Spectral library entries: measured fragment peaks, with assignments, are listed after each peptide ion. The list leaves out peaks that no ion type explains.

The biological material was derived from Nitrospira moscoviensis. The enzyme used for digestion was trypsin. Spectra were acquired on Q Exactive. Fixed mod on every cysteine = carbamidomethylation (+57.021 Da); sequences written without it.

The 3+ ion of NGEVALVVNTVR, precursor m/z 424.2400
102.055	245 [immonium E]
175.118	999 [y1]
301.112	314 [b3]
375.231	273 [y3]
454.189	317 [b5-NH3]
472.249	278 [y4-NH3]
489.280	751 [y4]
588.341	545 [y5]
687.417	181 [y6]
Est. probability: 99%

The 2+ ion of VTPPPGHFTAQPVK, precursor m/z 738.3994
110.071	40 [immonium H]
129.102	128 [y1-H2O]
130.086	120 [y1-NH3]
147.112	216 [y1]
167.118	113 [int(PP-CO)]
169.133	106 [int(PV-CO)]
173.127	106 [a2]
195.112	121 [int(PP)]
197.128	85 [int(PV)]
201.122	66 [b2]
246.180	55 [y2]
343.232	331 [y3]
464.250	42 [y8(2+)]
492.759	65 [y9(2+)]
541.291	266 [y10(2+)]
589.816	999 [y11(2+)]
629.819	43 [y12-NH3(2+)]
638.341	464 [y12(2+)]
643.374	76 [y6]
790.434	74 [y7]
927.492	59 [y8]
1081.569	361 [y10]
1178.624	215 [y11]
Est. probability: 99%

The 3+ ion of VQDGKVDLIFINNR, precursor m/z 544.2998
120.080	457 [immonium F]
129.111	37 [immonium R]
158.092	72 [y1-NH3]
175.118	216 [y1]
200.138	42 [a2]
211.106	118 [b2-NH3]
228.133	219 [b2]
272.133	75 [y2-NH3]
289.161	52 [y2]
301.149	86 [int(DGK)]
328.185	50 [int(VDL)]
386.175	137 [y3-NH3]
400.219	91 [int(DGKV)]
403.203	421 [y3]
499.263	39 [y4-NH3]
511.249	57 [b5-NH3]
516.287	437 [y4]
646.330	69 [y5-NH3]
663.354	999 [y5]
742.372	75 [b7]
757.904	50 [y13-NH3(2+)]
776.436	236 [y6]
855.452	174 [b8]
889.516	162 [y7]
1004.549	241 [y8]
1103.615	118 [y9]
Est. probability: 99%

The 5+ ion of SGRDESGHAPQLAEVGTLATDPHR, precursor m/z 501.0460
173.091	71 [int(AT)]
175.118	297 [y1]
185.128	80 [int(LA)]
187.143	160 [int(TL-CO)]
197.127	46 [int(TL-H2O)]
201.086	73 [int(AE)]
205.118	231 [y3(2+)]
215.138	77 [int(TL)]
226.117	252 [int(PQ)]
235.118	43 [int(PH)]
240.133	119 [int(VGT-H2O)]
258.145	102 [int(VGT)]
312.176	106 [y2]
339.201	80 [int(PQL)]
343.198	38 [int(GTLA)]
348.675	68 [y6(2+)]
392.206	74 [y3-NH3]
405.216	55 [y7(2+)]
409.229	999 [y3]
413.674	260 [b8(2+)]
449.192	376 [b9(2+)]
475.247	52 [y9-H2O(2+)]
484.251	52 [y9(2+)]
497.721	126 [b10(2+)]
524.256	104 [y4]
552.746	40 [b11-H2O(2+)]
561.748	954 [b11(2+)]
618.290	313 [b12(2+)]
625.303	268 [y5]
653.806	182 [b13(2+)]
678.333	77 [y6-H2O]
696.340	390 [y6]
718.329	212 [b14(2+)]
809.424	137 [y7]
869.378	110 [a9]
897.375	419 [b9]
967.487	69 [y9]
Est. probability: 99%

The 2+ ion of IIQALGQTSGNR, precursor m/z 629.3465
101.071	533 [immonium Q]
175.119	425 [y1]
199.180	948 [a2]
200.103	237 [int(QA)]
227.176	258 [b2]
242.149	397 [int(IQ)]
313.186	417 [int(IQA)]
355.232	273 [b3]
416.184	181 [y4-NH3]
426.268	244 [b4]
433.212	187 [y4]
507.260	493 [y10-H2O(2+)]
719.339	999 [y7]
832.417	765 [y8]
1031.515	338 [y10]
Est. probability: 99%

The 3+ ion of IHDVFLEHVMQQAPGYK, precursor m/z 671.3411
147.112	317 [y1]
223.154	277 [a2]
251.148	836 [b2]
318.145	269 [int(PGY)]
362.171	232 [int(DVF)]
366.176	314 [b3]
464.249	999 [y4]
535.286	233 [y5]
579.791	142 [y10(2+)]
612.314	120 [b5]
663.335	124 [y6]
774.376	136 [y13(2+)]
854.441	249 [b7]
922.442	321 [y8]
1158.570	166 [y10]
Est. probability: 90%